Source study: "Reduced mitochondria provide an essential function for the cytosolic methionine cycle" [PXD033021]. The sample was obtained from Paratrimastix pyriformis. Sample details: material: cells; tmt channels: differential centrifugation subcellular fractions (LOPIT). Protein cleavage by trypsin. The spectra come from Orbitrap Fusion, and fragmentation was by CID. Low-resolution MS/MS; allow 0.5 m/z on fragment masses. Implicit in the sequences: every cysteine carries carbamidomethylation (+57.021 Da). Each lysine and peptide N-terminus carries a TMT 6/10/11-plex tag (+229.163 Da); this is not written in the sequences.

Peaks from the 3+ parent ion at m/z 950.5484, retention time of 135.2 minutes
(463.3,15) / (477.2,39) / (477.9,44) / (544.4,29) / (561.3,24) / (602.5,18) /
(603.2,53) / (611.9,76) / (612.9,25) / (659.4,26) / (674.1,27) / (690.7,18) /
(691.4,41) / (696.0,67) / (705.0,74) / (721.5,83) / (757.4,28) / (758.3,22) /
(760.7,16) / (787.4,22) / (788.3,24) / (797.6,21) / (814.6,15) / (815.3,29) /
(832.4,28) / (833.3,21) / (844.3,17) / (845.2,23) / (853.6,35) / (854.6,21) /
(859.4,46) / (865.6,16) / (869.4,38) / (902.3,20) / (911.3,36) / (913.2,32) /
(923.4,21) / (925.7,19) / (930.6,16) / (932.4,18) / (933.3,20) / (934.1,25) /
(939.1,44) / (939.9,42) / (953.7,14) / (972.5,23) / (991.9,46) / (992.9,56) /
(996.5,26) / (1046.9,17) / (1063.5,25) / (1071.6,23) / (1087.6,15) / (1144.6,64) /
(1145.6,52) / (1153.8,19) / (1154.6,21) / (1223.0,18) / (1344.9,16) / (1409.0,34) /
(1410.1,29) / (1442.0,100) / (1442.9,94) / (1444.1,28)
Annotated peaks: 544.4 y5, 659.4 y6 +D, 859.4 y8 +TV, 972.5 y9 +I, 1087.6 y10 +D, 1144.6 y11 +G, 1344.9 y13 +SL, 1442.0 y14 +P, 721.5 y14(2+), 814.6 y15(2+) +W, 757.4 b3 +KGI, 953.7 b5 +PV, 1223.0 b8 +PAT, 611.9 b8(2+), 1409.0 b9 +W, 705.0 b9(2+), 853.6 b12(2+) +PSL, 996.5 b15(2+) +GDI, 1046.9 b16(2+) +T, 1153.8 b18(2+) +VD, 788.3 b11-18(2+), 930.6 b14-18(2+), 925.7 a5, 1145.6 y11 iso1, 1410.1 b9 iso1, 1442.9 y14 iso1
Sequence: KGIPVPATWPSLGDITVDQAVAR, high
Mods: only the fixed ones
Mass error: +0.6 ppm
Intensity explained: 47%
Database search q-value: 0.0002